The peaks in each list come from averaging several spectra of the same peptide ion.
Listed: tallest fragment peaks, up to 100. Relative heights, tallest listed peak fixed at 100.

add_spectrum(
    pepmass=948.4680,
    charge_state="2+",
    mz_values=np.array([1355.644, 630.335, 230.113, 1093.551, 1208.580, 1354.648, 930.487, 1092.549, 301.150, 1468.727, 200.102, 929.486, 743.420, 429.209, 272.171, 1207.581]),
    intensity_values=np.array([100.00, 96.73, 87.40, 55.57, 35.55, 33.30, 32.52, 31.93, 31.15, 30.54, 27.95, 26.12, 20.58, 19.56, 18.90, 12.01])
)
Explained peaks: y2+ +PR 272.171, y5+ +PNF 630.335, y6+ +I 743.420, y8+ +GE 929.486, y9+ +Y 1092.549, y10+ +D 1207.581, y11+ +F 1354.648, b2+ +TQ 230.113, b3+ +A 301.150, b4+ +Q 429.209, internal-QA 200.102
Best match: TQAQIFDYGEIPNFPR
Assignment confidence: 0.99
Mods: none
Monoisotopic mass: 1894.9214 Da
Intensity explained: 61%
From protein: Purine nucleoside phosphorylase (PNP, P00491)
Location: 43-58
Stretches of unproven order: T1-Q2, G9-E10, P12-F14, P15-R16

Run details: Taxonomy: Homo sapiens. Frag. method: HCD.